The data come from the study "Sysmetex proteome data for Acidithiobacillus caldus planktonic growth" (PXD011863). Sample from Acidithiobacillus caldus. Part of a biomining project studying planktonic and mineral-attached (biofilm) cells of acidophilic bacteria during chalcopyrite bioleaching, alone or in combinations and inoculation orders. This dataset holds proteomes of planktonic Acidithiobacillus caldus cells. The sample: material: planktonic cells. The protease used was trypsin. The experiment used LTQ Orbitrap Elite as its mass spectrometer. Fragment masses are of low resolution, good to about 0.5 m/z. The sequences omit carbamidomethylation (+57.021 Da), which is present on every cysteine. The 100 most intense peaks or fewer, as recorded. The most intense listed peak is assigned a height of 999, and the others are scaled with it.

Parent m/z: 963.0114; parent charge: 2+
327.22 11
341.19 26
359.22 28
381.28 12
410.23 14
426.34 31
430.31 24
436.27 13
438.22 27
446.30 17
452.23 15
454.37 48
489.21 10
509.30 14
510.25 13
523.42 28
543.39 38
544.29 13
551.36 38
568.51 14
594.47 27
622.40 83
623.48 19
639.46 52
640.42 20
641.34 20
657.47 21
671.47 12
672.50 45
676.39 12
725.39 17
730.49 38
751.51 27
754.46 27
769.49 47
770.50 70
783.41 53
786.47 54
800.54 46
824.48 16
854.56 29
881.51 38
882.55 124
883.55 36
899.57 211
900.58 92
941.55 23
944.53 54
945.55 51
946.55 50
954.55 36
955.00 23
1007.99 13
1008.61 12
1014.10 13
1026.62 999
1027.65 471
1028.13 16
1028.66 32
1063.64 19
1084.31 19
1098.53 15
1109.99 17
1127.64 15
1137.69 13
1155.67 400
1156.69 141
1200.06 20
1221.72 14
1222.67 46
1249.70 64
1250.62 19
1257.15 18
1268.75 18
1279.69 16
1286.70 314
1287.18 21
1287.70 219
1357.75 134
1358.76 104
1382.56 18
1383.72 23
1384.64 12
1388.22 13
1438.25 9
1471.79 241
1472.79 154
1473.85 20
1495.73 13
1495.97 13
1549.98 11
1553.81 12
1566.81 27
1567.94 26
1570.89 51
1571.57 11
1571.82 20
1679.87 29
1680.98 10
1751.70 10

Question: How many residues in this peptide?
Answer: 18 amino acid residues.

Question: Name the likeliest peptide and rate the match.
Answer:
1) IGAIVNAMEPEQELALAR | 0.99

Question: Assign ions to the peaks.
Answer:
359.22	y3+
430.31	y4+
543.39	y5+
672.50	y6+
800.54	y7+
1026.62	y9+
1155.67	y10+
1286.70	y11+
1357.75	y12+
1471.79	y13+
1570.89	y14+
454.37	b5+
639.46	b7+
770.50	b8+
899.57	b9+
1566.81	b15+
1679.87	b16+
783.41	y7-NH3+
551.36	b6-NH3+
622.40	b7-NH3+
881.51	b9-H2O+
882.55	b9-NH3+
426.34	a5+
544.29	y5+ iso1
623.48	b7-NH3+ iso1
640.42	b7+ iso1
883.55	b9-NH3+ iso1
900.58	b9+ iso1
1027.65	y9+ iso1
1156.69	y10+ iso1
1358.76	y12+ iso1
1472.79	y13+ iso1
1567.94	b15+ iso1
1680.98	b16+ iso1

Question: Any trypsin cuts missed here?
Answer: The peptide contains none.

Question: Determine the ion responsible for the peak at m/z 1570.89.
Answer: m/z 1570.89 is identified as y14+, representing the last 14 residues (VNAMEPEQELALAR), charge 1+.